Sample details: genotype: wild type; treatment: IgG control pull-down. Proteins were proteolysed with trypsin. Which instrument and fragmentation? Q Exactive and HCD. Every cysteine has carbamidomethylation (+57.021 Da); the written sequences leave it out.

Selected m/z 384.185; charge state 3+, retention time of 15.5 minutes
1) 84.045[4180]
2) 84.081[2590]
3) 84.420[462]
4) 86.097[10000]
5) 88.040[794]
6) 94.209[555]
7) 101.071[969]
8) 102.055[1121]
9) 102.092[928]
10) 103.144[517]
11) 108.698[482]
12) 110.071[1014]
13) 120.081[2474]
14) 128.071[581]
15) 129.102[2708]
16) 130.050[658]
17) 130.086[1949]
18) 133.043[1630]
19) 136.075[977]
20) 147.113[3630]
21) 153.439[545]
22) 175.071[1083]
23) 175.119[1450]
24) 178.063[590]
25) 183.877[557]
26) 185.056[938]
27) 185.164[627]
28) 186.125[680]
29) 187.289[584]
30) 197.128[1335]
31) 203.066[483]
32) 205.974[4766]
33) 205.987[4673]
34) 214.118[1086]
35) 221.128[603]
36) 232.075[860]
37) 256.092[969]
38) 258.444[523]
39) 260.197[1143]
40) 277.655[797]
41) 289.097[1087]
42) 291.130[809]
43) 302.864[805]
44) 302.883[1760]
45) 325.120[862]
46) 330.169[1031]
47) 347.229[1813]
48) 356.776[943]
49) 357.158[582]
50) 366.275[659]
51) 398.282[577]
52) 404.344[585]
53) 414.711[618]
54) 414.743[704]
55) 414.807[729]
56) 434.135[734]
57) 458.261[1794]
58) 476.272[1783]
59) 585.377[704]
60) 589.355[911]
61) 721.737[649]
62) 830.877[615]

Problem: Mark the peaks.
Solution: 147.113 y1, 260.197 y2, 347.229 y3, 476.272 y4, 589.355 y5, 203.066 b2, 434.135 b4, 129.102 y1-H2O, 130.086 y1-NH3, 458.261 y4-H2O, 185.056 b2-H2O, 256.092 b3-H2O, 88.040 a1, 175.071 a2, 84.045 Imm-E-H2O, 84.081 Imm-K-NH3, 86.097 Imm-L/I, 101.071 Imm-Q, 102.055 Imm-E, 133.043 Imm-C(cam)

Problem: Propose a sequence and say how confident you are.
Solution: DSACQLESLK, probability 99%

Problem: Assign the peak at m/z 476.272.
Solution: The ion y4 gives the peak at m/z 476.272; it corresponds to the last 4 residues (ESLK), charge 1+.

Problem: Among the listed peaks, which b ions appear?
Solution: b2 and b4.